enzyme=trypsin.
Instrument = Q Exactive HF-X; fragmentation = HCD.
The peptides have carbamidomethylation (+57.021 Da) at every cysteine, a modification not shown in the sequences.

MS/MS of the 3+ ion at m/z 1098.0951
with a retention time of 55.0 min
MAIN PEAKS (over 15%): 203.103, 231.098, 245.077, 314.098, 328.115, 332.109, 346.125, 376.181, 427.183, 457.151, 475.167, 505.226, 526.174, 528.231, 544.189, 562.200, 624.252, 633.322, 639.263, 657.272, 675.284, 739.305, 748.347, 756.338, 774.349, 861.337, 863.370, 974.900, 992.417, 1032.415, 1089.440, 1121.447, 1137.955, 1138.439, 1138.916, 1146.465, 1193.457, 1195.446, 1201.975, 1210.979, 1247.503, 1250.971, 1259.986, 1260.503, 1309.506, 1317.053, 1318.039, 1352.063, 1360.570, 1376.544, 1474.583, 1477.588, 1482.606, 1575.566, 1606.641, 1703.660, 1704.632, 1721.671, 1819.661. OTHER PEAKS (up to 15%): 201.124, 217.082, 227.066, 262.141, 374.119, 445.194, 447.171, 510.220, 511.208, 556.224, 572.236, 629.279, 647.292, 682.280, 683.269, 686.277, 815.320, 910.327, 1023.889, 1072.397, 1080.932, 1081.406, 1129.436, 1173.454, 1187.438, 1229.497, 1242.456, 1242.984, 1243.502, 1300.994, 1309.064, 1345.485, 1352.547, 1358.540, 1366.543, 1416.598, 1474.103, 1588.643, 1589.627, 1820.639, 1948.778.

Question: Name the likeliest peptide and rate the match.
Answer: TEDESLVENNDNIDETEGS(ph)EEDDKENDK
Conf.: firm, 99%
Other candidates: nothing close

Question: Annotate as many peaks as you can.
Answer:
- 201.124: int SL
- 203.103: a2
- 217.082: int ES
- 227.066: int ED-H2O
- 231.098: b2
- 245.077: int ED
- 262.141: y2
- 314.098: int DES-H2O
- 328.115: b3-H2O
- 332.109: int DES
- 346.125: b3
- 374.119: int EDE
- 376.181: y3
- 445.194: int DESL
- 447.171: a4
- 457.151: b4-H2O
- 475.167: b4
- 505.226: y4
- 544.189: b5-H2O
- 562.200: b5
- 624.252: y11-H3PO4^2
- 633.322: y5
- 647.292: a6
- 657.272: b6-H2O
- 675.284: b6
- 739.305: y13-H3PO4^2
- 748.347: y6
- 756.338: b7-H2O
- 774.349: b7
- 861.337: y15-H3PO4^2
- 863.370: y7
- 910.327: y15^2
- 974.900: y17-H3PO4^2
- 992.417: y8
- 1023.889: y17^2
- 1032.415: y18-H3PO4^2
- 1072.397: y18-H2O^2
- 1081.406: y18^2
- 1089.440: y19-H3PO4^2
- 1121.447: y9
- 1129.436: y19-H2O^2
- 1138.439: y19^2
- 1146.465: y20-H3PO4^2
- 1195.446: y20^2
- 1210.979: y21-H3PO4^2
- 1229.497: b11-NH3
- 1247.503: y11-H3PO4
- 1250.971: y21-H2O^2
- 1259.986: y21^2
- 1260.503: y22-H3PO4^2
- 1300.994: y22-NH3^2
- 1309.506: y22^2
- 1317.053: y23-H3PO4^2
- 1345.485: y11
- 1360.570: b12
- 1376.544: y12-H3PO4
- 1474.103: y25^2
- 1477.588: y13-H3PO4
- 1482.606: y26-H3PO4^2
- 1575.566: y13
- 1588.643: b14
- 1606.641: y14-H3PO4
- 1704.632: y14
- 1721.671: y15-H3PO4
- 1819.661: y15
- 1948.778: y17-H3PO4

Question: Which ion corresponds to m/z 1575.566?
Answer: m/z 1575.566: y13, the last 13 residues (TEGSEEDDKENDK), charge 1+.